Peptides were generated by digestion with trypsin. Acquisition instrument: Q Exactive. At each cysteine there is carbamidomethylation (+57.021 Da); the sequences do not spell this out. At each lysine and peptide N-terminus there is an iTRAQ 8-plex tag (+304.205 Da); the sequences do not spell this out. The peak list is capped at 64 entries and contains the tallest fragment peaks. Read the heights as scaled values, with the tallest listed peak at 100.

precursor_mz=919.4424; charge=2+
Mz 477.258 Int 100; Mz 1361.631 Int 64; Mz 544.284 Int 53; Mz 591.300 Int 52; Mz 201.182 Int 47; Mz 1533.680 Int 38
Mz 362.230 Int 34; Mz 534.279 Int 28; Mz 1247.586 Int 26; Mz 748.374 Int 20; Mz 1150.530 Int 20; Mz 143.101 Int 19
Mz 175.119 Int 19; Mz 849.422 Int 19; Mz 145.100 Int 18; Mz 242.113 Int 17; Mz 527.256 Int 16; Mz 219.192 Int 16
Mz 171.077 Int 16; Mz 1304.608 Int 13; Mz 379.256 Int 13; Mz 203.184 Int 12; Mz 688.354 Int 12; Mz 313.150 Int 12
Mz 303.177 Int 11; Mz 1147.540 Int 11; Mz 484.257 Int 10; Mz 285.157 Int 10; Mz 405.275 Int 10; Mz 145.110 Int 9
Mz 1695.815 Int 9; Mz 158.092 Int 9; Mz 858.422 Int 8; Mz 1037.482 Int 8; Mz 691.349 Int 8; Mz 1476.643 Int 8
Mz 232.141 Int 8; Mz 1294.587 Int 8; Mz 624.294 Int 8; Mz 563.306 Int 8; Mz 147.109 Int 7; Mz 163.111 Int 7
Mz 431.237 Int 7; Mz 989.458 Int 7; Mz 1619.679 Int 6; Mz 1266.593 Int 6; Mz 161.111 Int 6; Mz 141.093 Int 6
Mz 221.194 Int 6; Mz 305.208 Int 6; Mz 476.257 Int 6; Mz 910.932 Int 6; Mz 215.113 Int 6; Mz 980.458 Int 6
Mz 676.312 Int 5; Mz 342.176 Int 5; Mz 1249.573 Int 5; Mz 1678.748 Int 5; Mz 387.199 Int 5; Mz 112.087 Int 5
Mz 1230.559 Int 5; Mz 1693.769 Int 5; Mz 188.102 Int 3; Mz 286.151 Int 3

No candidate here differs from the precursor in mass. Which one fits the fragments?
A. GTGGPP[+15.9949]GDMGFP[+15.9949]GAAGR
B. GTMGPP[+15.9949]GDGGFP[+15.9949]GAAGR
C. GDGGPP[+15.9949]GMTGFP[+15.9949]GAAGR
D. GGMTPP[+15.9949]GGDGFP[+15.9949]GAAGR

Answer: C, GDGGPP[+15.9949]GMTGFP[+15.9949]GAAGR. The b and y ions that match come to 11 for A, 11 for B, 25 for C and 11 for D.

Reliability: 0.90
Ions assigned: Imm-R-NH3 (112.09), y1-NH3 (158.09), P[+15.9949]G internal (171.08), y1 (175.12), y2-NH3 (215.11), y2 (232.14), P[+15.9949]GA internal (242.11), y3-NH3 (286.15), y3 (303.18), P[+15.9949]GAA internal (313.15), b1 (362.23), y5 (431.24), b2 (477.26), y6-NH3 (527.26), b3 (534.28), y6 (544.28), a4 (563.31), b4 (591.30), y13 2+ (624.29), b5 (688.35), y7 (691.35), y8 (748.37), y9 (849.42), b7 (858.42), p-NH3 2+ (910.93), y10 (980.46), b8 (989.46), y11 (1037.48), b10 (1147.54), y12 (1150.53), y13-NH3 (1230.56), y13 (1247.59), b11 (1294.59), y14 (1304.61), y15 (1361.63), y16 (1476.64)